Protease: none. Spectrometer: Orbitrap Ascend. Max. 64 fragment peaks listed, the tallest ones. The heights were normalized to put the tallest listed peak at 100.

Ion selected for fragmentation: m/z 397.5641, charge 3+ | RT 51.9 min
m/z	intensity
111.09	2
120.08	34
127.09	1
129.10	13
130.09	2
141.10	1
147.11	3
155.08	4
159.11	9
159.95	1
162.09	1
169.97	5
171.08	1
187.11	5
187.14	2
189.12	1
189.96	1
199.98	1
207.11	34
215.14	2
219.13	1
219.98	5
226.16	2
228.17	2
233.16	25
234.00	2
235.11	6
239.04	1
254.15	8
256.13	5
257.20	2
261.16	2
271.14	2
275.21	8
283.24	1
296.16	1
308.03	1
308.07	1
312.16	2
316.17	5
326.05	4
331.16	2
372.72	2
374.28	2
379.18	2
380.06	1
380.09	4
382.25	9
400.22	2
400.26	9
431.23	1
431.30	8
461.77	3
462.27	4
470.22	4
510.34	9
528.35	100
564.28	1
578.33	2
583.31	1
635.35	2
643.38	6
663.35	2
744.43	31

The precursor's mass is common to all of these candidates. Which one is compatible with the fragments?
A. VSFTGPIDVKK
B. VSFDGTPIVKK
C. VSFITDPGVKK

C. Tally of matched b and y ions: 4 for A, 4 for B and 9 for C.

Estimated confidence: high
Assignments: 120.08 = F immonium | 127.09 = int PG-CO | 129.10 = y1-H2O | 130.09 = y1-NH3 | 147.11 = y1 | 155.08 = int PG | 159.11 = a2 | 187.11 = b2 | 187.14 = int IT-CO | 207.11 = int SF-CO | 215.14 = int IT | 228.17 = int VK | 233.16 = int FI-CO | 235.11 = int SF | 254.15 = int PGV | 257.20 = y2-H2O | 261.16 = int FI | 275.21 = y2 | 316.17 = b3-H2O | 372.72 = y7^2 | 374.28 = y3 | 382.25 = int PGVK | 431.30 = y4 | 528.35 = y5 | 643.38 = y6 | 744.43 = y7